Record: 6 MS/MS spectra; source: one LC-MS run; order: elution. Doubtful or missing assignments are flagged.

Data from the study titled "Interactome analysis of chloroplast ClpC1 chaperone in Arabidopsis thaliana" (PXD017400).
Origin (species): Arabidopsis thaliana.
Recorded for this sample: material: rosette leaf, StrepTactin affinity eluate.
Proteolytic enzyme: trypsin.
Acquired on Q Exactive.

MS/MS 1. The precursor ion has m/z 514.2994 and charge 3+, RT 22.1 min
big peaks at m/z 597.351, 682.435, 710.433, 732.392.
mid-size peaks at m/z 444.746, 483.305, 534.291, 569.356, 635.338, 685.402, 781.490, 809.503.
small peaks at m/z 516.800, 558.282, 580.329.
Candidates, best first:
- RAAALNIVPTSTGAAK (prob. 90%)
Matched peaks: b5 = 483.305, y6 = 534.291, a6 = 569.356, b6 = 597.351, y7 = 635.338, a7 = 682.435, b7 = 710.433, y8 = 732.392, b8 = 809.503

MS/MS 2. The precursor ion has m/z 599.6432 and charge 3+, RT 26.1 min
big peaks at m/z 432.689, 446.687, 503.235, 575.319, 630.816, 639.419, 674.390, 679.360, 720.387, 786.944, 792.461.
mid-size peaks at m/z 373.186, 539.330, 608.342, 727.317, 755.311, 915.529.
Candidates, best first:
- SHLE(me)NC(cam)HLLAAINYK (prob. 35%)
Matched peaks: b7²⁺ = 446.687, b8²⁺ = 503.235, y5 = 608.342, b11²⁺ = 630.816, a6 = 727.317, b6 = 755.311, y7 = 792.461

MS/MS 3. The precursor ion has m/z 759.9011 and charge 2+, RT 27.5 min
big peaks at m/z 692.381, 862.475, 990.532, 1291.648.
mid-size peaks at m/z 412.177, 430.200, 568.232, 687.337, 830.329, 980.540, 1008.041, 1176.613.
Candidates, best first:
- VQDSVQGIPSVYAR (prob. 90%)
Matched peaks: b4-H2O = 412.177, b4 = 430.200, y6 = 692.381, y8 = 862.475, y9 = 990.532, y12 = 1291.648

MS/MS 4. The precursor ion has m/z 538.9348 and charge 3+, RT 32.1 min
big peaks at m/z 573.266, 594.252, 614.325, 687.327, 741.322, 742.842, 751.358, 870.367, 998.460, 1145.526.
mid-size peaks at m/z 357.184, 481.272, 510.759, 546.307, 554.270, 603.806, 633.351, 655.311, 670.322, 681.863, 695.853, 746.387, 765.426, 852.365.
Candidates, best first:
- LQDLFKEFGC(cam)E(me)SK (prob. 80%)
- LQDLFKEFGC(cam)ESK(me) (prob. 5%)
The site of the modification is ambiguous.
Matched peaks (best match): b3 = 357.184, y9²⁺ = 573.266, y5 = 594.252, y11²⁺ = 687.327, y6 = 741.322, y12-NH3²⁺ = 742.842, y12²⁺ = 751.358, y7-H2O = 852.365, y7 = 870.367, y8 = 998.460, y9 = 1145.526

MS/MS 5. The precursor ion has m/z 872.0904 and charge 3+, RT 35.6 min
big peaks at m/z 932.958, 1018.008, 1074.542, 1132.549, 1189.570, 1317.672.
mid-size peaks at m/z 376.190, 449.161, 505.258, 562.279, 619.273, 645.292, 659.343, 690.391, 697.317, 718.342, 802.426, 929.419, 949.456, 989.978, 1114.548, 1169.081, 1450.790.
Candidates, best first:
- YDSTLGIFDADVK(cam)PSGDSALSVDGK (prob. 30%)
Matched peaks: int. IFD = 376.190, b4-H2O = 449.161, y5 = 505.258, b6-H2O = 619.273, y13²⁺ = 659.343, y18²⁺ = 932.958, b19-H2O²⁺ = 989.978, y20²⁺ = 1018.008, y21²⁺ = 1074.542, y12-H2O = 1114.548, y12 = 1132.549, y13 = 1317.672

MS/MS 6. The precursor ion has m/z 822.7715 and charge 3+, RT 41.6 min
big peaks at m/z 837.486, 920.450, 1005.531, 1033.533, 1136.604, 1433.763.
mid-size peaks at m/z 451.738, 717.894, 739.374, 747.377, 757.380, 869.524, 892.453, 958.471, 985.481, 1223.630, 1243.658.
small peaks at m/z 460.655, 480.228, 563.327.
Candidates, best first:
- REVEVGSYLPLSPSDPSFVLFK (prob. 90%)
Matched peaks: b7-H2O = 739.374, b7 = 757.380, y7 = 837.486, a8 = 892.453, b8 = 920.450, a9 = 1005.531, b9 = 1033.533, y10 = 1136.604, y11 = 1223.630, b11 = 1243.658, y13 = 1433.763